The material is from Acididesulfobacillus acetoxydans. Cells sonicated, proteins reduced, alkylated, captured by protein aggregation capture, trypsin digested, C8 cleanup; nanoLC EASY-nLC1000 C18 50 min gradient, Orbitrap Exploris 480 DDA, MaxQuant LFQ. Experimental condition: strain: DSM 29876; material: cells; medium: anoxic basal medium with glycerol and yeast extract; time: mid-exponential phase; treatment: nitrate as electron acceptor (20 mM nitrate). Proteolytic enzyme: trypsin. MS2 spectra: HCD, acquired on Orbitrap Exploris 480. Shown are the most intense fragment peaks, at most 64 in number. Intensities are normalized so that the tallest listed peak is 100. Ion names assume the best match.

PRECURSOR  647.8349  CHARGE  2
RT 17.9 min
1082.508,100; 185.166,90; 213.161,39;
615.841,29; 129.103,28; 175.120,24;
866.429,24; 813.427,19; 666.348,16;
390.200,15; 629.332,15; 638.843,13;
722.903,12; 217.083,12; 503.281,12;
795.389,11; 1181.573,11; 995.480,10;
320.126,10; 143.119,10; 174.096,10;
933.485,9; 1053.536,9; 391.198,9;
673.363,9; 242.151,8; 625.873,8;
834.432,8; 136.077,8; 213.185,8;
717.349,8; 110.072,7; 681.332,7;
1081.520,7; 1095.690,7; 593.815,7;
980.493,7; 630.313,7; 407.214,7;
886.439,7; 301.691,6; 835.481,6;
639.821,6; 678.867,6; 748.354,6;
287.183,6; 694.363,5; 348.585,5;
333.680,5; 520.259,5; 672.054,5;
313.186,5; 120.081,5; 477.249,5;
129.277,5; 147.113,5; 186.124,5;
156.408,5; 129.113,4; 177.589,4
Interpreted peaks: 147.113 is y1 +K, 390.200 is y3 +NE, 503.281 is y4 +L, 666.348 is y5 +Y, 333.680 is y5++, 795.389 is y6 +E, 866.429 is y7 +A, 995.480 is y8 +E, 1082.508 is y9 +S, 1181.573 is y10 +V, 213.161 is b2 +IV, 129.103 is y1-H2O, 185.166 is a2, 217.083 is internal SE, 391.198 is internal YLN, 136.077 is immonium Y
Top hit: IVSEAEYLNEK [99%]
Modified residues: none | Matched intensity: 52% | Bonds covered: 9 of 10 | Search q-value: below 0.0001 | Protein's organism: Acididesulfobacillus acetoxydans | Measured neutral mass: 1293.655 Da